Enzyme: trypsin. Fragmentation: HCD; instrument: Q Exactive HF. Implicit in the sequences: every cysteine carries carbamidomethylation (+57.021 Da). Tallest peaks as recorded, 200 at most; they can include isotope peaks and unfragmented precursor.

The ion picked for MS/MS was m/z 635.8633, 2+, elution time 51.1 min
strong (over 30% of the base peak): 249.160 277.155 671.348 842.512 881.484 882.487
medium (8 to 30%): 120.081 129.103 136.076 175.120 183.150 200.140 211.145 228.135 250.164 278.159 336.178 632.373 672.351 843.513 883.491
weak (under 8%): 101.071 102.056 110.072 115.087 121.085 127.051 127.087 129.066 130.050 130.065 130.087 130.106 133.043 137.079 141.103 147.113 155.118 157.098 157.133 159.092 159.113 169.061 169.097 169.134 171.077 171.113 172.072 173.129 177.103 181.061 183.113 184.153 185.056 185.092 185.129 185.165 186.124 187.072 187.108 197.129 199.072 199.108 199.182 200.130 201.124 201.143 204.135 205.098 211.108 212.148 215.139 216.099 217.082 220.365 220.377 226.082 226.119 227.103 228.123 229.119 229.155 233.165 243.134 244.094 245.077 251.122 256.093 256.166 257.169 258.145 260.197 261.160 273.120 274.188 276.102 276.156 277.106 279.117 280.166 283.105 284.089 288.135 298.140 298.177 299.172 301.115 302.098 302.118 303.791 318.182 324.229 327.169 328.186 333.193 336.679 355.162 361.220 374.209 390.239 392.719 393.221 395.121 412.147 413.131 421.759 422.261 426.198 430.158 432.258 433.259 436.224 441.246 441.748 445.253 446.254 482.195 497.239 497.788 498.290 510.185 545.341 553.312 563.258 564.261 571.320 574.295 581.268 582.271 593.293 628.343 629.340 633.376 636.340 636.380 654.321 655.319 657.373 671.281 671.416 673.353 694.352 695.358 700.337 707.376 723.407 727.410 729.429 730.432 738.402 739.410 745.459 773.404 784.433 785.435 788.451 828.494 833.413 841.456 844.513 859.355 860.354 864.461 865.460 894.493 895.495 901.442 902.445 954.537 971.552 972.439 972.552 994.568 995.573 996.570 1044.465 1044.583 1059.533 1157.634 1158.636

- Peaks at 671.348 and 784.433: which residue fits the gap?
  The gap amounts to 113.085; the matching residue is leucine or isoleucine (L/I) at residue mass 113.084.

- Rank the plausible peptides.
  * IYIPLPEQAAR, 99%

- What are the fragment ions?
  175.120 y1, 445.253 y4, 574.295 y5, 671.348 y6, 336.178 y6++, 784.433 y7, 392.719 y7++, 881.484 y8, 441.246 y8++, 994.568 y9, 497.788 y9++, 1157.634 y10, 277.155 b2, 390.239 b3, 954.537 b8, 654.321 y6-NH3, 327.169 y6-H2O++, 864.461 y8-NH3, 249.160 a2, 183.150 int(IP-CO), 199.108 int(PE-CO), 211.145 int(IP), 227.103 int(PE), 324.229 int(IPL), 355.162 int(PEQ), 374.209 int(YIP), 426.198 int(PEQA), 497.239 int(PEQAA), 636.340 int(PLPEQA), 101.071 imm. Q, 102.056 imm. E, 136.076 imm. Y, 137.079 imm. Y isotope, 184.153 int(IP-CO) isotope, 212.148 int(IP) isotope, 250.164 a2 isotope, 278.159 b2 isotope, 336.679 y6++ isotope, 393.221 y7++ isotope, 441.748 y8++ isotope, 446.254 y4 isotope, 498.290 y9++ isotope, 655.319 y6-NH3 isotope, 672.351 y6 isotope, 673.353 y6 2nd isotope, 785.435 y7 isotope, 865.460 y8-NH3 isotope, 882.487 y8 isotope, 883.491 y8 2nd isotope, 995.573 y9 isotope, 996.570 y9 2nd isotope, 1158.636 y10 isotope

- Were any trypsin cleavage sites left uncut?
  None were missed.

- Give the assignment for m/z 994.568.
  mz=994.568; ion=y9; description=the last 9 residues (IPLPEQAAR), charge 1+